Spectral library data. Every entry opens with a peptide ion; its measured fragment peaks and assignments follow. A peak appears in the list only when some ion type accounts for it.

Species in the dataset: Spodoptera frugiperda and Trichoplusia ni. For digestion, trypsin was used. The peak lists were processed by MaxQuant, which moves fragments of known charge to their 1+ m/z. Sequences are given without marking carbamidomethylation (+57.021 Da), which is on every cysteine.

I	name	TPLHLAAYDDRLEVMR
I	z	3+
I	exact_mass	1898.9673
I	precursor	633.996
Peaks
136.076 / 0.015 imm(Y)
171.113 / 0.060 a2
175.119 / 0.066 y1
199.108 / 0.058 b2
223.154 / 0.045 internal LH-CO
251.151 / 0.097 internal LH
289.133 / 0.012 y2-NH3
294.181 / 0.045 b3-H2O
312.192 / 0.014 b3
348.206 / 0.017 internal PLH
364.234 / 0.013 internal LHL
405.226 / 0.041 y3
421.254 / 0.028 a4
431.243 / 0.011 b4-H2O
449.250 / 0.062 b4
562.335 / 0.017 b5
600.316 / 0.112 y15³⁺
803.452 / 0.107 y6
918.482 / 0.505 y7
982.497 / 0.031 b9
1338.646 / 0.642 y11
1451.732 / 0.945 y12
1588.792 / 1.000 y13
1701.882 / 0.508 y14
Estimated confidence: 99%

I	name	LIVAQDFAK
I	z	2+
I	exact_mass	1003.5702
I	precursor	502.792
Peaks
129.102 / 0.014 y1-H2O
143.118 / 0.011 internal VA-CO
147.113 / 0.026 y1
171.114 / 0.020 internal VA
185.165 / 0.021 internal IV-CO
199.181 / 0.551 a2
200.104 / 0.013 internal AQ
213.160 / 0.011 internal IV
218.151 / 0.022 y2
227.176 / 0.210 b2
244.093 / 0.021 internal QD
263.103 / 0.010 internal DF
315.130 / 0.040 internal AQD
326.246 / 0.015 b3
334.140 / 0.021 internal DFA
365.219 / 0.076 y3
391.161 / 0.014 internal QDF
414.199 / 0.038 internal VAQD
462.199 / 0.026 internal AQDF
480.246 / 0.071 y4
590.294 / 0.020 y5-H2O
591.279 / 0.038 y5-NH3
608.305 / 0.098 y5
679.341 / 0.356 y6
761.387 / 0.010 y7-NH3
778.410 / 1.000 y7
891.497 / 0.086 y8
Estimated confidence: 99%

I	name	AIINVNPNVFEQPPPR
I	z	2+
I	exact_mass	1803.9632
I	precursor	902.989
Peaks
157.134 / 0.067 a2
185.129 / 0.102 b2
186.124 / 0.020 internal NV-CO
200.141 / 0.022 internal IN-CO
212.102 / 0.018 internal NP
214.119 / 0.025 internal NV
228.134 / 0.087 internal IN
298.214 / 0.027 b3
327.205 / 0.037 internal INV
369.225 / 0.024 y3
412.255 / 0.032 b4
449.250 / 0.032 y4-NH3
466.277 / 0.224 y4
511.323 / 0.027 b5
594.333 / 0.028 y5
870.443 / 0.140 y7
969.517 / 0.027 y8
1083.561 / 0.025 y9
1180.610 / 1.000 y10
1277.636 / 0.025 y11-NH3
1294.656 / 0.430 y11
1393.725 / 0.174 y12
1507.760 / 0.100 y13
Estimated confidence: 99%